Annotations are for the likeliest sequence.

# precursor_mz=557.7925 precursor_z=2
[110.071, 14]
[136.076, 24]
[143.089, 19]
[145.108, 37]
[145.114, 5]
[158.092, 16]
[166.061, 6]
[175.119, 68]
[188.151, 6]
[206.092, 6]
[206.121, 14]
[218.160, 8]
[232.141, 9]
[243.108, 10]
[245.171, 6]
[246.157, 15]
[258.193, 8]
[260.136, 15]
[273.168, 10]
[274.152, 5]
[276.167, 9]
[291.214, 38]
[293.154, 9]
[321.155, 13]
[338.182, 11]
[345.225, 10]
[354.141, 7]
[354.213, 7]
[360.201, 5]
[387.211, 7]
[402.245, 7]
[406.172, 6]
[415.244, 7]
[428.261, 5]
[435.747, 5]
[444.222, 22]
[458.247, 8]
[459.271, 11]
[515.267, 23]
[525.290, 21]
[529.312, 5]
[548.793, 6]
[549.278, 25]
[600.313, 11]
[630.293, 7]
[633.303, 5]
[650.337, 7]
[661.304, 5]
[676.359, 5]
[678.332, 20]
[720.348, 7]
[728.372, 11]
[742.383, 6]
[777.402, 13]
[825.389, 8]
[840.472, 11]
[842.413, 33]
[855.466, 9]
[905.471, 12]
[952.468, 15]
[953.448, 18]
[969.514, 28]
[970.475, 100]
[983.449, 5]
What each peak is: 175.119 y1, 338.182 y2, 600.313 y4, 728.372 y5, 842.413 y6, 273.168 b1, 387.211 b2, 515.267 b3, 678.332 b4, 777.402 b5, 158.092 y1-NH3, 321.155 y2-NH3, 825.389 y6-NH3, 661.304 b4-NH3, 245.171 a1, 650.337 a4, 549.278 prec-NH3^2, 406.172 internal-NQY, 136.076 imm Y, 145.108 tag ion
Leading candidate: [+144.1021]-QNQYVYR
Probability: 99%
Modified residues: an iTRAQ 4-plex tag on the N-terminus
Formula: C47[13C]3H75N14[15N]O14
Theoretical neutral mass: 1113.5689 Da
Mass error: +1.4 ppm
Backbone bonds with an ion: 6 of 6
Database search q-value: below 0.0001
Protein: Nuclear pore membrane glycoprotein 210-like (Nup210l, Q9D2F7)
Position in protein: 710-716
Observed mass: 1113.570 Da
Stretches of unproven order: none

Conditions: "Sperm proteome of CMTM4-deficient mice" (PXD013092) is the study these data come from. The sample analysed here came from Mus musculus. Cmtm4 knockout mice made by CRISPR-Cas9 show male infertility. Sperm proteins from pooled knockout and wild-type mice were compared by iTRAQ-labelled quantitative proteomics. Sample conditions: material: sperm; itraq mix: Cmtm4 knockout and wild type. The protease here was trypsin. Spectra were acquired on Q Exactive.